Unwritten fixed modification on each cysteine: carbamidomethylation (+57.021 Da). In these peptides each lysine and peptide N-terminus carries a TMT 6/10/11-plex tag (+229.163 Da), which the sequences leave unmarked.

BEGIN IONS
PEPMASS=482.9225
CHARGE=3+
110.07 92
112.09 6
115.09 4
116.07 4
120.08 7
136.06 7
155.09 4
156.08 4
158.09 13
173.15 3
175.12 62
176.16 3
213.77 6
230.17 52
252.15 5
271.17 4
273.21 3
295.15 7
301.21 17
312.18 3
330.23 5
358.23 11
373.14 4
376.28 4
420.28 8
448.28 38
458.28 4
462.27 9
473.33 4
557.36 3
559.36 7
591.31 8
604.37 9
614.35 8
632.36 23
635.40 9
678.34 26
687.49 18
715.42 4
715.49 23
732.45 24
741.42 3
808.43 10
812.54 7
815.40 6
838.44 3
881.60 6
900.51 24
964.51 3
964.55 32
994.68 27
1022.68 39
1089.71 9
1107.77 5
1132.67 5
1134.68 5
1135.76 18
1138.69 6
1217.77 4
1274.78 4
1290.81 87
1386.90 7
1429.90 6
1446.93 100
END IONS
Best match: AFPSHSESSIR (near certain)
Modifications: only the fixed ones
Elemental formula: C60[13C]4H100N17[15N]O20
Calculated mass: 1445.7466 Da
Cleavages seen: 7 of 10
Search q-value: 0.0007
Measured neutral mass: 1445.746 Da
Order not fixed by the main ion series: P3-S4, S8-I10
Fragment assignments:
110.07	imm. H
112.09	imm. R-17
120.08	imm. F
158.09	y1-17
175.12	y1
230.17	cleaved tag
271.17	y2-17
273.21	a1
301.21	b1
420.28	a2
448.28	b2
462.27	y4
591.31	y5
604.37	a4
614.35	b4-18
632.36	b4
678.34	y6
815.40	y7
838.44	b6-18

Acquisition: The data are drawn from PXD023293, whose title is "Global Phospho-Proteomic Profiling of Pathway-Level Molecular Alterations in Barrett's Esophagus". Species: Homo sapiens. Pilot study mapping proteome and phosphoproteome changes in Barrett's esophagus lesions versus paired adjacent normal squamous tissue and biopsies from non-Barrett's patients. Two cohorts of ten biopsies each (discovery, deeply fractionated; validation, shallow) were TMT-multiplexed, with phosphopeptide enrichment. Sample details: material: esophageal biopsy; multiplexed: Barrett's esophagus, paired adjacent normal and non-Barrett's control biopsies. The proteins had been digested by trypsin. Run on Q Exactive HF-X. Charge deconvolution was applied to those fragments whose charge was readable.